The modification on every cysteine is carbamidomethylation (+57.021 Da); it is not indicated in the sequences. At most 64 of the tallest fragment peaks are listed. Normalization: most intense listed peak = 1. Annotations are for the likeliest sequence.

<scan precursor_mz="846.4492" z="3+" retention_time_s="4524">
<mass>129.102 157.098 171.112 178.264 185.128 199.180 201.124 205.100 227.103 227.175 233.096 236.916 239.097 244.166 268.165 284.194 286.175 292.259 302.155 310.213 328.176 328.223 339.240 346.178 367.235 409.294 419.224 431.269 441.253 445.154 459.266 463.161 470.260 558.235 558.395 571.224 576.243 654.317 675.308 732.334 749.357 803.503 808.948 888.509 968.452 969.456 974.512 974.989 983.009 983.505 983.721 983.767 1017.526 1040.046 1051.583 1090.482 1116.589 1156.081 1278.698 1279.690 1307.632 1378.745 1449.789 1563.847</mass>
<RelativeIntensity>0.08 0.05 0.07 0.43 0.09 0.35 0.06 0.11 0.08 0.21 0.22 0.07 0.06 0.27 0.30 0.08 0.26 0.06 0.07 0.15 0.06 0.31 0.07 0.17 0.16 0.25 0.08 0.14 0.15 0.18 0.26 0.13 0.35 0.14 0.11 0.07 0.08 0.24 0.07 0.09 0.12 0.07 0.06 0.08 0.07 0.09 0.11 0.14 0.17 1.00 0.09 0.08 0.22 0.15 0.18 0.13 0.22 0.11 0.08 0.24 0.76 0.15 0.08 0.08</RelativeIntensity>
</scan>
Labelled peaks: 558.395 y5 | 888.509 y9 | 1051.583 y10 | 1279.690 y12 | 1378.745 y13 | 1449.789 y14 | 1563.847 y15 | 983.505 y19^2+ | 1040.046 y20^2+ | 1156.081 y22^2+ | 227.175 b2 | 328.223 b3 | 459.266 b4 | 974.512 b9 | 129.102 y1-H2O | 974.989 y19-NH3^2+ | 310.213 b3-H2O | 441.253 b4-H2O | 199.180 a2 | 431.269 a4 | 346.178 int(ITM)
Leading candidate: IITMLPSSMNAVEVYSGAN(deam)GILKK (85%) or anything else (15%)
Formula: C112H189N27O35S2
Mass error: -0.9 ppm
Share of listed intensity explained: 40%
Cleavages seen: 11 of 23
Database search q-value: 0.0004
Protein match: 3-hydroxyisobutyrate dehydrogenase, mitochondrial (Hibadh, Q99L13)
Neutral mass: 2536.326 Da
Stretches of unproven order: P6-M9, E13-V14, S16-N19, G20-K24

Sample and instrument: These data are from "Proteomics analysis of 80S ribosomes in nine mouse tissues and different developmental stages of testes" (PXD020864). In terms of species, the sample is from Mus musculus. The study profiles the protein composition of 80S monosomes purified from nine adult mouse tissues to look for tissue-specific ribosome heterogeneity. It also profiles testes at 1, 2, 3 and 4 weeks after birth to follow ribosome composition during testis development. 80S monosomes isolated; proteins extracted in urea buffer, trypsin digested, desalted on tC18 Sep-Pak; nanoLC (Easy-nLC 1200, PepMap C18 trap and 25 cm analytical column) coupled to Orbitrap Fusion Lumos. The sample: material: kidney; time: adult; extract: 80S ribosome (monosome) proteins. The proteins underwent trypsin digestion. Measured on Orbitrap Fusion Lumos (HCD).